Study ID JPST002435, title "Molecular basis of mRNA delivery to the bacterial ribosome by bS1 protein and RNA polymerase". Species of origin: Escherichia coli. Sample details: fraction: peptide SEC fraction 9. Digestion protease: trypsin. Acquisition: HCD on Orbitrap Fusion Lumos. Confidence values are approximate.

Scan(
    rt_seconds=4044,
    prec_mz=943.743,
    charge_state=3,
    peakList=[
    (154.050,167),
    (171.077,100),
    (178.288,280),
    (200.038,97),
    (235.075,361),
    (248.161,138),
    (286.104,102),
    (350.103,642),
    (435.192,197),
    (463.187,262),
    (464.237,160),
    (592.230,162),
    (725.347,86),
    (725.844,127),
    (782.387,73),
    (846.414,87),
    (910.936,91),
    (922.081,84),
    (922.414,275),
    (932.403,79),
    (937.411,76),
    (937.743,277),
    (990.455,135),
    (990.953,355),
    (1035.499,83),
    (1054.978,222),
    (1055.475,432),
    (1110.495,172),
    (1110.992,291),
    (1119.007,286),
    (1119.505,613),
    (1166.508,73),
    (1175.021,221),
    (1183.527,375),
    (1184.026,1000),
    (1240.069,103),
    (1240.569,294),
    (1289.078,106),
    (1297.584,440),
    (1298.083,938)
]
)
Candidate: SM(ox)DLEQEC(cam)EQ(deam)LREELNETNSETK
Chance of being right: 0.80
Neutral mass: 2828.207 Da
Peaks accounted for:
* 1184.026 = y19(2+)
* 1298.083 = y21(2+)
* 350.103 = b3
* 1119.505 = y18(2+)
* 1055.475 = y17(2+)
* 235.075 = b2
* 990.953 = y16(2+)
* 1240.569 = y20(2+)
* 1110.992 = y18-NH3(2+)
* 937.743 = precursor-H2O(3+)
* 922.414 = y8
* 463.187 = b4
* 1175.021 = y19-H2O(2+)
* 435.192 = a4
* 1110.495 = y18-H2O(2+)
* 592.230 = b5
* 464.237 = y4
* 248.161 = y2
* 725.844 = y12(2+) M+1
* 1289.078 = y21-H2O(2+)
* 286.104 = b3-CH4SO
* 171.077 = b2-CH4SO
* 910.936 = y15(2+)
* 846.414 = y14(2+)
* 725.347 = y12(2+)
* 1035.499 = y9